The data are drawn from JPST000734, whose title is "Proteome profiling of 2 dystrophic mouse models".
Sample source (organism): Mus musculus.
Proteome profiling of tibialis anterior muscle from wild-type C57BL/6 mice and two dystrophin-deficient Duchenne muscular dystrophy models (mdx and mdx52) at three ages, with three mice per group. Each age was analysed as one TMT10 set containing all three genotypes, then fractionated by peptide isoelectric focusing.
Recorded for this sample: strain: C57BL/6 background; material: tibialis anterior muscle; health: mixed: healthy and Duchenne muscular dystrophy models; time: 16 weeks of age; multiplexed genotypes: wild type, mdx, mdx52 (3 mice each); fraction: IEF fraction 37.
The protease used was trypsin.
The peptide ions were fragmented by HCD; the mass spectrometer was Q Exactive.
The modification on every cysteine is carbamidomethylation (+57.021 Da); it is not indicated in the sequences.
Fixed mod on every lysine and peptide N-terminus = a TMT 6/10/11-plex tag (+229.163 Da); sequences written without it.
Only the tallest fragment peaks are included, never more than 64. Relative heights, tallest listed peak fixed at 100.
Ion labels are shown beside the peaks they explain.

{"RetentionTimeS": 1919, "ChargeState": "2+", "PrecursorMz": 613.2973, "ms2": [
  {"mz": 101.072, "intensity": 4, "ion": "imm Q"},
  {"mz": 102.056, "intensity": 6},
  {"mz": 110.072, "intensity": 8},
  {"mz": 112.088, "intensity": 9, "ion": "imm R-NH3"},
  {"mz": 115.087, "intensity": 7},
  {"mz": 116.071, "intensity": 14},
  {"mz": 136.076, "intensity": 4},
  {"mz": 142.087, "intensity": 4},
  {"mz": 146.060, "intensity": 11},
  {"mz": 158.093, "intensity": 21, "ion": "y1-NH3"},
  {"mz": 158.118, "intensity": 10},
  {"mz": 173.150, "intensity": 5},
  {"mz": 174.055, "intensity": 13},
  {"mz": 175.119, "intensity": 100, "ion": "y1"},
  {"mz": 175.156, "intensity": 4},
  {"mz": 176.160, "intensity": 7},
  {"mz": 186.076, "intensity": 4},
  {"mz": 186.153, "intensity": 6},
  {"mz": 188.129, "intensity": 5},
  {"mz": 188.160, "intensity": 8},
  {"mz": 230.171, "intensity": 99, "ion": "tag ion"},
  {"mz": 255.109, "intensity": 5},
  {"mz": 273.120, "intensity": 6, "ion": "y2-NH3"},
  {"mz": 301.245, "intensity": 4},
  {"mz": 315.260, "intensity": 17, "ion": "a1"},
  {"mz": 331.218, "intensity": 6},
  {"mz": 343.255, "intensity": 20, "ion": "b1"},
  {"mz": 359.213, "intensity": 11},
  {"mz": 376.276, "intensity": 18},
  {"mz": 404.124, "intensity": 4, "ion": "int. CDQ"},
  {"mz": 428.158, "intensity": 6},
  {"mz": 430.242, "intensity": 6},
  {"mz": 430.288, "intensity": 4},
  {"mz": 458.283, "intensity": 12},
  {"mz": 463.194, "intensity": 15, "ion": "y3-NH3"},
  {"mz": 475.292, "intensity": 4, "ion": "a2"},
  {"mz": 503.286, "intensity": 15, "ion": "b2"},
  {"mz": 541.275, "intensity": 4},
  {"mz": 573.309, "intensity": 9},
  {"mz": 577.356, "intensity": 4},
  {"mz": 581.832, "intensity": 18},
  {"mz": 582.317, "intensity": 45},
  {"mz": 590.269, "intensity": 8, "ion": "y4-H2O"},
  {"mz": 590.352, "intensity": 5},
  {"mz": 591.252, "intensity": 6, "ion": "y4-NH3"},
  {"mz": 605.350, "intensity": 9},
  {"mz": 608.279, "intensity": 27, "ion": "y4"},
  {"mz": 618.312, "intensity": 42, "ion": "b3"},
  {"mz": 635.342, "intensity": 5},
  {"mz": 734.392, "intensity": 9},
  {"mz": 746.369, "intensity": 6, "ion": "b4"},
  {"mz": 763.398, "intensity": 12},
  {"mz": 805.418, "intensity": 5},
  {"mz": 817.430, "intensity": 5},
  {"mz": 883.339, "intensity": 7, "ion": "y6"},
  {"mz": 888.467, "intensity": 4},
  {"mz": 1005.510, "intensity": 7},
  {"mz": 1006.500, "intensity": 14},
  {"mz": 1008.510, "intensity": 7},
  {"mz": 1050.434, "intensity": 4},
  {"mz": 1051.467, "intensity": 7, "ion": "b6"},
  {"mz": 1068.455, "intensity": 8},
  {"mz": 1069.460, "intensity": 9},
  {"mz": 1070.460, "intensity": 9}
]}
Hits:
#1 ICDQW[Trp->Kynurenin]DR [highly likely]
Modified residues: oxidation to kynurenine on W5; Monoisotopic mass: 1224.5760 Da; Error: +3.3 ppm; Bond coverage: 5 of 6; Protein match: Alpha-actinin-2 (Actn2, Q9JI91); Residues: 486-492; Species: Mus musculus; Precursor neutral mass: 1224.580 Da; Residues whose order the peaks leave open: W5-D6